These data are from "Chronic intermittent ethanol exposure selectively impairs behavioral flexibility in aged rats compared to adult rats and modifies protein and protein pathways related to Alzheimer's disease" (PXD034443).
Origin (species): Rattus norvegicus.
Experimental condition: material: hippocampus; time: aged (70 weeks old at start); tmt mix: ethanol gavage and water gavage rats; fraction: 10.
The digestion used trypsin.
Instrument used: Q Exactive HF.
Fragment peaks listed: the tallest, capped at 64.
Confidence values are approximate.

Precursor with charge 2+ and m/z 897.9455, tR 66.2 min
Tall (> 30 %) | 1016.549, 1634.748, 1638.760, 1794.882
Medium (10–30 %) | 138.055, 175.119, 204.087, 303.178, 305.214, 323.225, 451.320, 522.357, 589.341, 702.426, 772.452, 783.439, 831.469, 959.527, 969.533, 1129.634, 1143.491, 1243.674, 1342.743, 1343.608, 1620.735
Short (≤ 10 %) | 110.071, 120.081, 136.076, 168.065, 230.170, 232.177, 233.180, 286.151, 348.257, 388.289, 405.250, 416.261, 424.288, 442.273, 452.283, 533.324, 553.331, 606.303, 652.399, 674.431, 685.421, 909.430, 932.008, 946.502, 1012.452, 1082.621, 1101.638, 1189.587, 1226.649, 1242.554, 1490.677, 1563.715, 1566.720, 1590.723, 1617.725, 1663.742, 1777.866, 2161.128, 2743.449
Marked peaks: {"175.119": "y1", "606.303": "y5", "1012.452": "y8", "1143.491": "y9", "1242.554": "y10", "1343.608": "y11", "452.283": "b1", "553.331": "b2", "652.399": "b3", "783.439": "b4", "946.502": "b5", "1189.587": "b7", "424.288": "a1", "1794.882": "p", "120.081": "Imm-F", "136.076": "Imm-Y", "305.214": "cleaved tag"}
Assignment: [TMTpro]-FTVMYNEQMATR [99%]
Error: -0.0 ppm
Bonds covered: 7 of 11
Precursor neutral mass: 1793.876 Da
Order not fixed by the main ion series: N6-E7, Q8-T11